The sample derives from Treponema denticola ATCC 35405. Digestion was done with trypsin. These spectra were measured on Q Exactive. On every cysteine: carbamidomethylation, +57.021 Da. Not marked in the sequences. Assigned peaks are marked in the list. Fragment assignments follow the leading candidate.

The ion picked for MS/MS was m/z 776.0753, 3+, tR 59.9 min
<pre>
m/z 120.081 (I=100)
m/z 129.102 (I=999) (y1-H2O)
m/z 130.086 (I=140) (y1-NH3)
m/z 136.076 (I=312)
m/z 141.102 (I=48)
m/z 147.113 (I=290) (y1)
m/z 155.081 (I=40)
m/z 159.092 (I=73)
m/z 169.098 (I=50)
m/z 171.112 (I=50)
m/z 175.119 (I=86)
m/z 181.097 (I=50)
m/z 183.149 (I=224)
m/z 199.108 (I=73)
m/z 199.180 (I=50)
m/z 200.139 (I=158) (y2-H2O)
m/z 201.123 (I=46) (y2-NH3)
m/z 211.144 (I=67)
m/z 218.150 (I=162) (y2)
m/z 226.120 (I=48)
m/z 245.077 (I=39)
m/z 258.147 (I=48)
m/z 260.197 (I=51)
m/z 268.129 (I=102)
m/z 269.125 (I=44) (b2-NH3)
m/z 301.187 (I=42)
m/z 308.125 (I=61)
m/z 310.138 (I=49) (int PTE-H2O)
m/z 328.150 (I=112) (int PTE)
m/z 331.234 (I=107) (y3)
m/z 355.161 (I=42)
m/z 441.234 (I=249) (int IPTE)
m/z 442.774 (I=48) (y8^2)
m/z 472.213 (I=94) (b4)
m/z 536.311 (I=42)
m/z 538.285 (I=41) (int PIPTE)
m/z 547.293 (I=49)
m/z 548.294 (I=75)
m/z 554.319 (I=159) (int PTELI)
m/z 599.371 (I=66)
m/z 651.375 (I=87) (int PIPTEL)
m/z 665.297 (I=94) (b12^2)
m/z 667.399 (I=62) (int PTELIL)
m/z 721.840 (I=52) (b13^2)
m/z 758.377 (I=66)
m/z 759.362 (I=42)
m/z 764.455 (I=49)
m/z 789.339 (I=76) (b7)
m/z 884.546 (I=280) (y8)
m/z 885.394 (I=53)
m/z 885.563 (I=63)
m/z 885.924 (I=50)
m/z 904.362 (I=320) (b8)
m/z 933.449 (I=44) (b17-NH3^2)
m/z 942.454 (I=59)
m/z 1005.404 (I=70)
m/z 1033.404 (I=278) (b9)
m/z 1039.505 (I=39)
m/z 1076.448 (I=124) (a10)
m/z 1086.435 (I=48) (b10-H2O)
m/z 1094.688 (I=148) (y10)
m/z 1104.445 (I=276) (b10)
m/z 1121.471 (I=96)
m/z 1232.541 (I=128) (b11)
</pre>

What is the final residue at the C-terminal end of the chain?
It is lysine (K).

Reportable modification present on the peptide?
Nope.

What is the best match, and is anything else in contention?
ERADTSEDEAKPIPTELILAK 99%

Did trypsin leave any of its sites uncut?
Missed cleavage count: 1; located after R2.

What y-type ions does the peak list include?
y1, y2, y3, y8 and y10.